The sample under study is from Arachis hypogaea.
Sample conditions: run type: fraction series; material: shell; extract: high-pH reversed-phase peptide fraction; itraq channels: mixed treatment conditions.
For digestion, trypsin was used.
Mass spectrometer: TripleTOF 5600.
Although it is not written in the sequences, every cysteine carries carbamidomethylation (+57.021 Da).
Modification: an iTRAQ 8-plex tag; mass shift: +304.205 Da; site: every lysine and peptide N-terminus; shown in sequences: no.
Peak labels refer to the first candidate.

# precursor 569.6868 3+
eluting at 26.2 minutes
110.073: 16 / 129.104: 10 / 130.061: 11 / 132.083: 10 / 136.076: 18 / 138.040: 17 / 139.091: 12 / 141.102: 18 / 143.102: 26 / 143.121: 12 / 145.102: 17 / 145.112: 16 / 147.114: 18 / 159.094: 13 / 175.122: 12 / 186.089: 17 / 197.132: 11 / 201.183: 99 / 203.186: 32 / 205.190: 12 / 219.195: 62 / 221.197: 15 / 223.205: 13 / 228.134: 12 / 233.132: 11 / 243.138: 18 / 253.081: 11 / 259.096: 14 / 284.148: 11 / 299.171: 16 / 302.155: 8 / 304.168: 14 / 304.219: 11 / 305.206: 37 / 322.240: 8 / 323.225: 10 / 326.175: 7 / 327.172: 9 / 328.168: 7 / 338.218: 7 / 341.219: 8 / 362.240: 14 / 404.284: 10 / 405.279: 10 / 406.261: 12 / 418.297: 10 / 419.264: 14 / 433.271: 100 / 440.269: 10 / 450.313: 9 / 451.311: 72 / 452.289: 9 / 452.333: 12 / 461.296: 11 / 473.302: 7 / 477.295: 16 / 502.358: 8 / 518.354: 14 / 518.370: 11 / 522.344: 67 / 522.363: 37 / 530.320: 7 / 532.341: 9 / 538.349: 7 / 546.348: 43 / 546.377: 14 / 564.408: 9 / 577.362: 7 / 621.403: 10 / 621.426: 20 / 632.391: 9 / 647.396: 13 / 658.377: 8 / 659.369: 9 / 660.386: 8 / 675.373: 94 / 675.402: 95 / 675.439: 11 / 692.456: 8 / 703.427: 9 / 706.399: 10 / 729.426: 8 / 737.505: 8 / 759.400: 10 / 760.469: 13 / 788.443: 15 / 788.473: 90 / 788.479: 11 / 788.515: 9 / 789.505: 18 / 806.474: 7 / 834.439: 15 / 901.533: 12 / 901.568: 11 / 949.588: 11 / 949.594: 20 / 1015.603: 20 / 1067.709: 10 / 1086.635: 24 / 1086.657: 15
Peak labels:
ion	m/z
y1 +K	451.311
y2 +A	522.363
y3 +V	621.426
y4 +A	692.456
b1 +Q	433.271
b2 +L	546.348
b3 +E	675.402
b4 +L	788.479
b5 +I	901.568
b6 +N	1015.603
b7 +A	1086.657
y4-NH3	675.439
y4-NH3++	338.218
b3-NH3	658.377
a1	405.279
a2	518.354
a3	647.396
internal-INA	299.171
internal-LIN	341.219
Proposed peptide: QLELINAVAK [99%]
Monoisotopic mass: 1706.0552 Da
Precursor error: -9.7 ppm
Bond coverage: 9 of 9
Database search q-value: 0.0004
Order taken from the database: none